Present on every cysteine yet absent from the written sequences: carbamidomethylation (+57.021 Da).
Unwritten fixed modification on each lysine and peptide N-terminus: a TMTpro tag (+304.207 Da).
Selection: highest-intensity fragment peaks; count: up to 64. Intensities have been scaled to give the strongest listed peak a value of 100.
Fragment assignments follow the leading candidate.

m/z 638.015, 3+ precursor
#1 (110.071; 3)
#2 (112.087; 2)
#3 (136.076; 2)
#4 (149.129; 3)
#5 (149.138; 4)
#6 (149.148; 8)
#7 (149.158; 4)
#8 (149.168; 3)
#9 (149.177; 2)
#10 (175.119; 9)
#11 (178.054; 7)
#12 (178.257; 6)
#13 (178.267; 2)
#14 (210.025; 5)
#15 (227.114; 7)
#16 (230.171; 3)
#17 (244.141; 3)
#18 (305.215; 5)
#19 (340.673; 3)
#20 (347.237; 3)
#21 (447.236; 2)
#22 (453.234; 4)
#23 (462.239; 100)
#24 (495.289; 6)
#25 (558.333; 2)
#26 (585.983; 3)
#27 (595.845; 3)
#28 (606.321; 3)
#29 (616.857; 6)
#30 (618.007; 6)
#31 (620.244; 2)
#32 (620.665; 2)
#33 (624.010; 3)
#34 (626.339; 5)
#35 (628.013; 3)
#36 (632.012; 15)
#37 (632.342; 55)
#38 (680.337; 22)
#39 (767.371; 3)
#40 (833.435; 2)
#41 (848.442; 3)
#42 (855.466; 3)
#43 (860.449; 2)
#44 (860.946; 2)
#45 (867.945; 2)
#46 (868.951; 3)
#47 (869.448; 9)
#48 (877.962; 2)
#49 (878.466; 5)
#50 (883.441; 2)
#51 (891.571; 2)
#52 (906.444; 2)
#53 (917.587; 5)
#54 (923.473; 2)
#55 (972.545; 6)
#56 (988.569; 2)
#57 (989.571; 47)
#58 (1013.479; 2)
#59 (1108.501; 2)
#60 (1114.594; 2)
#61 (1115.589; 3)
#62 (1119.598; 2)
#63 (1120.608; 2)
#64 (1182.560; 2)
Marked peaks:
m/z 175.119: y1 +R
m/z 680.337: y6
m/z 340.673: y6++
m/z 923.473: y8 +SR
m/z 462.239: y8++
m/z 989.571: b6
m/z 495.289: b6++
m/z 616.857: b8++ +SR
m/z 244.141: y2-H2O
m/z 906.444: y8-NH3
m/z 453.234: y8-H2O++
m/z 1108.501: y10-NH3
m/z 558.333: b2-NH3
m/z 972.545: b6-NH3
m/z 860.946: b13-NH3++
m/z 632.012: precursor-H2O+++
m/z 632.342: precursor-NH3+++
m/z 112.087: R-NH3 immonium
m/z 136.076: Y immonium
m/z 305.215: whole tag
Call: RNVLSDSRPASYSR - weak
Observed mass: 1911.023 Da

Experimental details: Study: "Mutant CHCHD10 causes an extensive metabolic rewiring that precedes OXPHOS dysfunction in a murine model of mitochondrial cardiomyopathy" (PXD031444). The sample was sourced from Mus musculus. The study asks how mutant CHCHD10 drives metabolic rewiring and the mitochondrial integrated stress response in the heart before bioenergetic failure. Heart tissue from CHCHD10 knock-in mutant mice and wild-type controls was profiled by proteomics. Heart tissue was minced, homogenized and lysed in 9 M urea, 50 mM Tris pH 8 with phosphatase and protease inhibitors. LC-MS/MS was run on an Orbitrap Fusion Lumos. Recorded for this sample: material: heart. The protease here was trypsin. Precursors were fragmented using HCD; instrument: Orbitrap Fusion Lumos.